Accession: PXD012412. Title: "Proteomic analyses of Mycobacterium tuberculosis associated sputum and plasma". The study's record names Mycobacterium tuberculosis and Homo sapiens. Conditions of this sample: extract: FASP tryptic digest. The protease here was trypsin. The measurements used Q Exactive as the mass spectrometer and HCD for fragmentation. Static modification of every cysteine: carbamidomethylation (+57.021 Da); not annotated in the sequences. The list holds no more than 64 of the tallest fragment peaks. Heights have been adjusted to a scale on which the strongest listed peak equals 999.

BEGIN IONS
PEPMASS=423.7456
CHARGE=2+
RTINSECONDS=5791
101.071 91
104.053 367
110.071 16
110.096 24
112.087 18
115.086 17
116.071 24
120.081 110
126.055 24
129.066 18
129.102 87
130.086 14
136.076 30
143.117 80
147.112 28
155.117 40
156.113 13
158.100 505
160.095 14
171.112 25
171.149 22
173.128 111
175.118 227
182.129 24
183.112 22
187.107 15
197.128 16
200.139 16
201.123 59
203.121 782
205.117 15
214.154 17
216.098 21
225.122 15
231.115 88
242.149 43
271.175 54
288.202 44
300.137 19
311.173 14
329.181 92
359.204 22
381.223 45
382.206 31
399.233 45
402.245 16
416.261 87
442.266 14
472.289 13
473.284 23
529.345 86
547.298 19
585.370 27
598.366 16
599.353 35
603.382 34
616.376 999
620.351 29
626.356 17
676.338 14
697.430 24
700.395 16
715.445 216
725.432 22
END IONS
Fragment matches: y1 175.118, y2 288.202, y3 416.261, y4 529.345, y5 616.376, y6 715.445, b2 231.115, y2-NH3 271.175, y3-NH3 399.233, y5-H2O 598.366, y5-NH3 599.353, y6-H2O 697.430, b3-H2O 300.137, a2 203.121, int(SL-CO) 173.128, int(SL-H2O) 183.112, int(VS) 187.107, int(SL) 201.123, int(LQ-CO) 214.154, int(LQ) 242.149, int(SLQ-H2O) 311.173, int(SLQ) 329.181, int(SLQL) 442.266, imm. Q 101.071, imm. M 104.053, imm. R-NH3 112.087
Best hit: MVSLQLR
Conf.: 0.99
Lower-ranked matches: nothing close
Modifications: none; Chemical formula: C36H67N11O10S; Monoisotopic mass: 845.4793 Da; Error: -3.1 ppm; Share of listed intensity explained: 70%; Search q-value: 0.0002; Protein: Neutrophil elastase (ELANE, P08246); Precursor neutral mass: 845.477 Da; Stretches of unproven order: none